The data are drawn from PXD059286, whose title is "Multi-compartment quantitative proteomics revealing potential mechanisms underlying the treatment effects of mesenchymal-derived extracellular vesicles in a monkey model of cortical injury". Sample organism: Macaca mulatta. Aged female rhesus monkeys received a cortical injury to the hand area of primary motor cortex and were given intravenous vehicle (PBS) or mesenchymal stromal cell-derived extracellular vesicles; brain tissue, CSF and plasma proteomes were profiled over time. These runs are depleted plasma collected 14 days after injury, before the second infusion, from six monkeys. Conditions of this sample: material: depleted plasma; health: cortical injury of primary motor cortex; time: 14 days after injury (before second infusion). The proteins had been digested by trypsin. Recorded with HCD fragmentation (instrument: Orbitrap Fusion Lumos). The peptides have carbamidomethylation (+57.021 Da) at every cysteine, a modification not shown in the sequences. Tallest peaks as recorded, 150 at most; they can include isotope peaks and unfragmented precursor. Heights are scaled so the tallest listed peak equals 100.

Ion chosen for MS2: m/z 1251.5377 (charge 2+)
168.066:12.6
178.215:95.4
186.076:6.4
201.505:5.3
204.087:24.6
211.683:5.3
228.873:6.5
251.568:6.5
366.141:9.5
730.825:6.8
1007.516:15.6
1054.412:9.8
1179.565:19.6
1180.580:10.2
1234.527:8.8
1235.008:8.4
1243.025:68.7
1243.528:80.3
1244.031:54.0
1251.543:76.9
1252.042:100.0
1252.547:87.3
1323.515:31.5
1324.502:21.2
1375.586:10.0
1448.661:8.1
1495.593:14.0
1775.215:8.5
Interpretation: ECREYCGVPGDGDEELLRFSN (confidence 60%)
Fragment matches: 1007.52 y8+, 1054.41 b8+, 1179.57 y10+, 1243.03 precursor-NH3++, 1243.53 precursor-NH3++ isotope, 1244.03 precursor-NH3++ 2nd isotope, 1251.54 precursor++, 1252.04 precursor++ isotope, 1252.55 precursor++ 2nd isotope, 1323.52 b11+, 1448.66 y13+